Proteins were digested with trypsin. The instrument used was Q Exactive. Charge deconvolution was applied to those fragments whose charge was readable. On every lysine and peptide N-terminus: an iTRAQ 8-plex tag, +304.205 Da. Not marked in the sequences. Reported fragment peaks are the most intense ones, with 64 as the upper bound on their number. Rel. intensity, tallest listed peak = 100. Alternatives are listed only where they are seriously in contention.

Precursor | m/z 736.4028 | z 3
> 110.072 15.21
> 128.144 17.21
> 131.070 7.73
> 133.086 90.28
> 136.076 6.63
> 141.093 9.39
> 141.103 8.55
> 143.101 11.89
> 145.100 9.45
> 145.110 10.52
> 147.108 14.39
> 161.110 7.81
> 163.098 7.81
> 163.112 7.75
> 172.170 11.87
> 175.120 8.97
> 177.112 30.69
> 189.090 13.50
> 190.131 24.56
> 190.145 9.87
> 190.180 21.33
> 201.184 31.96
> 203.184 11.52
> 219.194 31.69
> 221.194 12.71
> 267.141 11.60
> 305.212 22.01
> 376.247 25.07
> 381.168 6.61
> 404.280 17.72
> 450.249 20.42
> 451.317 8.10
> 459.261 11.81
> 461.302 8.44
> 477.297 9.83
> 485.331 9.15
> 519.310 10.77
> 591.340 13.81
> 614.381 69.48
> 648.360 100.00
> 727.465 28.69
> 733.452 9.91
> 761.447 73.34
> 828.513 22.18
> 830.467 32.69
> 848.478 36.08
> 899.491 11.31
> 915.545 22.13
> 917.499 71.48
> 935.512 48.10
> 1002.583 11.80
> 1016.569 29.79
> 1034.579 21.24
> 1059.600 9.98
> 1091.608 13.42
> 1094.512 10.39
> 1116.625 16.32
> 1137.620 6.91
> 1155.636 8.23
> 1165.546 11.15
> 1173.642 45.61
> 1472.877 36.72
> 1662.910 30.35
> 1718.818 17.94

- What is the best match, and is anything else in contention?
  ATGGGLSSVGGGSSTIKY
How sure: very high, 99%
Runners-up: none found

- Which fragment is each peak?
  648.360 -> b5; 761.447 -> b6; 917.499 -> b8-H2O; 614.381 -> y2; 935.512 -> b8; 1173.642 -> y9; 848.478 -> b7; 830.467 -> b7-H2O; 1016.569 -> b9-H2O; 727.465 -> y3; 376.247 -> b1; 828.513 -> y4; 915.545 -> y5; 305.212 -> whole tag; 1034.579 -> b9; 1116.625 -> y8; 591.340 -> b4; 1091.608 -> b10; 1002.583 -> y6; 1059.600 -> y7; 733.452 -> a6; 477.297 -> b2; 1155.636 -> y9-H2O; 136.076 -> Imm-Y

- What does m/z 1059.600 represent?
  It is y7 at m/z 1059.600: the last 7 residues (GSSTIKY), charge 1+.